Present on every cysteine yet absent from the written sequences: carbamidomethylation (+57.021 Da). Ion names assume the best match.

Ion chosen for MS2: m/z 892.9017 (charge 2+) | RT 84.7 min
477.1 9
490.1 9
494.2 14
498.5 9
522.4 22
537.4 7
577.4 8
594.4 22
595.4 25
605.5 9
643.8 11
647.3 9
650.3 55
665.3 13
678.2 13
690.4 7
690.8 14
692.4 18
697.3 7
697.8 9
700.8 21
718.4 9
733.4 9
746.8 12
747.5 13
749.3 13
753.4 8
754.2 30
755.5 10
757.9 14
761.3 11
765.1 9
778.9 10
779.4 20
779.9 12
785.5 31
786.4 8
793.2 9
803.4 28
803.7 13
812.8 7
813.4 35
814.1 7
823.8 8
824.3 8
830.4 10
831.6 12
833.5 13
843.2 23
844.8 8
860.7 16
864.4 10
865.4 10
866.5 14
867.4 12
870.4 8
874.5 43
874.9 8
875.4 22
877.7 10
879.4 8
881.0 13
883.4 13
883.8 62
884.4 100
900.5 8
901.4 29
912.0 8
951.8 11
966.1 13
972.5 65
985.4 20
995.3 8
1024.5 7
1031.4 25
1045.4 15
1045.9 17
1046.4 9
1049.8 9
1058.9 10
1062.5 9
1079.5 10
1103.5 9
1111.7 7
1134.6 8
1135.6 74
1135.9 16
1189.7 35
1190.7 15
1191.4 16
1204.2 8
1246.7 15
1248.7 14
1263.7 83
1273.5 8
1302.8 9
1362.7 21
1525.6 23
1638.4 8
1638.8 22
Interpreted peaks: 537.4 = y5, 594.4 = y6, 754.2 = y7, 901.4 = y8, 972.5 = y9, 1135.6 = y10, 1263.7 = y11, 700.8 = y12^2, 757.9 = y13^2, 522.4 = b4, 650.3 = b5, 813.4 = b6, 1031.4 = b8, 1191.4 = b9, 1248.7 = b10, 1362.7 = b12, 1525.6 = b13, 1638.8 = b14, 883.8 = precursor-H2O^2
Candidate sequences:
#1 [Formyl]-IENHQYAFCGGGYIK (0.85)
#2 other (0.15)
Monoisotopic mass: 1783.7988 Da | Mass error: -5.6 ppm | Share of listed intensity explained: 37% | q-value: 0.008 | Protein: Calreticulin (AB1Y20_008697, A0AB34IS83) | Location: 96-110 | Species: Prymnesium parvum | Neutral mass: 1783.789 Da

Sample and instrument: The origin of the sample is Prymnesium parvum. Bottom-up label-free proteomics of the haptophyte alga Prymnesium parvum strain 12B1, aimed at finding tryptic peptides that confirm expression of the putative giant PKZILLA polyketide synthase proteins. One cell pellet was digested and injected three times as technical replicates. Recorded for this sample: strain: 12B1; material: lyophilized cell pellet; extract: tryptic peptides (urea/SDS lysate). Enzyme: trypsin. Measured on Orbitrap Fusion (CID). Expect fragment mass errors of up to 0.5 m/z.